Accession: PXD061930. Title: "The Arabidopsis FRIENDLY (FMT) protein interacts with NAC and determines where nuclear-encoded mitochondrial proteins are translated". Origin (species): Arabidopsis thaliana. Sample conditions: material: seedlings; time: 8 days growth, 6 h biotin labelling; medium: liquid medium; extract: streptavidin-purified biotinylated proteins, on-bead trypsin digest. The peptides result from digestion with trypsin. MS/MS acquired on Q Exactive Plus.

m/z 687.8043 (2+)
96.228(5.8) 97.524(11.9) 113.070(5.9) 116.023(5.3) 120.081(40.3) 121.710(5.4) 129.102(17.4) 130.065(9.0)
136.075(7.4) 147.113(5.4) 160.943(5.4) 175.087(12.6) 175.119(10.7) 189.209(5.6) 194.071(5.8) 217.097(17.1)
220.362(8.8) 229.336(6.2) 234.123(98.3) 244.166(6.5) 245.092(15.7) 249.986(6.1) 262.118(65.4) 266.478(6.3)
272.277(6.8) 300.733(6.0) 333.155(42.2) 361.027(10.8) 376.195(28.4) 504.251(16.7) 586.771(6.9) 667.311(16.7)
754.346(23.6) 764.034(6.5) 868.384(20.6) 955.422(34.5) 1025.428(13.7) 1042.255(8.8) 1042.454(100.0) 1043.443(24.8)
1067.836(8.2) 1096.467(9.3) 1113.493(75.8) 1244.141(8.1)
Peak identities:
  175.119 y1 +R
  376.195 y4 +GSG
  504.251 y5 +Q
  667.311 y6 +Y
  754.346 y7 +S
  868.384 y8 +N
  955.422 y9 +S
  1042.454 y10 +S
  1113.493 y11 +A
  262.118 b2 +NF
  333.155 b3 +A
  1025.428 y10-NH3
  1096.467 y11-NH3
  245.092 b2-NH3
  234.123 a2
  120.081 imm F
  136.075 imm Y
Ranked matches:
1. NFASSNSYQGSGR | very high
Chemical formula: C56H83N19O22
Monoisotopic mass: 1373.5960 Da
Precursor mass error: -1.4 ppm
Matched intensity: 73%
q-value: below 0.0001
Observed mass: 1373.594 Da
Order not fixed by the main ion series: N1-F2, G10-G12